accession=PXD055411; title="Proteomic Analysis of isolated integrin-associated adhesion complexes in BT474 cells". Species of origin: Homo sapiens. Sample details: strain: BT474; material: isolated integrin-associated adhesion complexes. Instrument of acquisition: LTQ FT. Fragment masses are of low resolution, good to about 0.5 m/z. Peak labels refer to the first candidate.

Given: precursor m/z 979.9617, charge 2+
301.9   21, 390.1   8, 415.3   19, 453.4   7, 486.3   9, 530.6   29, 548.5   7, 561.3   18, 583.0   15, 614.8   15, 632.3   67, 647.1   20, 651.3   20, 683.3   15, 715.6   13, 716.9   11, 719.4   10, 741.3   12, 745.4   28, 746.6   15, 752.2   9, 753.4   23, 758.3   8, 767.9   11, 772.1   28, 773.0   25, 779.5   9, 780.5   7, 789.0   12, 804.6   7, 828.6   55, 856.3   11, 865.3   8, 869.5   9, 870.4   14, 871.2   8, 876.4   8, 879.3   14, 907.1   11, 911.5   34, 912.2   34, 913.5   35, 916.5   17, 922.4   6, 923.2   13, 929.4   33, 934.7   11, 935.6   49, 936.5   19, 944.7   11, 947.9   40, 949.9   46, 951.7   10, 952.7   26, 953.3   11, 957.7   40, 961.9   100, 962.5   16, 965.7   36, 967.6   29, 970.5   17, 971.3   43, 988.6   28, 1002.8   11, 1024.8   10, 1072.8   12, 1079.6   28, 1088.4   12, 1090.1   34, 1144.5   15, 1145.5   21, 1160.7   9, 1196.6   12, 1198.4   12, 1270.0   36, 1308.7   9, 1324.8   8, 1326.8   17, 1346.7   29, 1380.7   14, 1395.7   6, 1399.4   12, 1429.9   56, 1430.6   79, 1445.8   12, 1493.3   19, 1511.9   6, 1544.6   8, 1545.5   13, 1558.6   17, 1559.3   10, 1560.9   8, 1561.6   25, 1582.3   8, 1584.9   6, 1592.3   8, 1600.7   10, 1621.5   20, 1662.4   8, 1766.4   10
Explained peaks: 561.3 y(5), 632.3 y(6), 745.4 y(7), 988.6 y(9), 1429.9 y(13), 715.6 y(13)^2+, 1544.6 y(14), 415.3 b(3), 530.6 b(4), 741.3 b(6), 870.4 b(7), 1196.6 b(10)-18, 1380.7 b(12)-18, 971.3 parent-18^2+, 746.6 y(7) isotope
Interpretation: VW[+15.9949]LDPNETNEIANANSR (70%); alternatively VWLDP[+15.9949]NETNEIANANSR (30%)
Too few site-determining ions to place the modification firmly.
Protein match: Large ribosomal subunit protein eL19 (RPL19, P84098)